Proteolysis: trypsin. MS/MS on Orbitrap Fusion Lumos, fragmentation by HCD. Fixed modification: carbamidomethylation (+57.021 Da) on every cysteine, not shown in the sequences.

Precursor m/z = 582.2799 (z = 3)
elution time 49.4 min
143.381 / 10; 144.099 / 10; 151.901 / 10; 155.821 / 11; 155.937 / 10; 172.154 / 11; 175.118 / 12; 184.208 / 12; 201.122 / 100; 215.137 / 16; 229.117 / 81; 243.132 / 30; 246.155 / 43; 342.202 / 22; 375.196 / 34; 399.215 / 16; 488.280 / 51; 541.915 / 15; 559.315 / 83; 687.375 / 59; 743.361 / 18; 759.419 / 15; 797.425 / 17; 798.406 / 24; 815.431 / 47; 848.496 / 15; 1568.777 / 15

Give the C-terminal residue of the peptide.
Arginine, i.e. R.

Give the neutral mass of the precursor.
It is 1743.818 Da, since (m/z − 1.00728) × 3 gives that value.

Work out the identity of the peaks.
{"y1": 175.118, "y2": 246.155, "y3": 375.196, "y4": 488.280, "y5": 559.315, "y6": 687.375, "y7": 815.431, "b2": 229.117, "b3": 342.202, "y7-18": 797.425, "y7-17": 798.406, "y7-18^2": 399.215, "a2": 201.122, "internal LE-28": 215.137, "internal LE": 243.132}

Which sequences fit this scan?
DLLEDDTQQQALEAR
Match confidence: very high

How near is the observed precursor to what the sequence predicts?
With a calculated m/z of 582.2831, the error comes to -5.5 ppm.

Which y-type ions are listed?
y1, y2, y3, y4, y5, y6 and y7.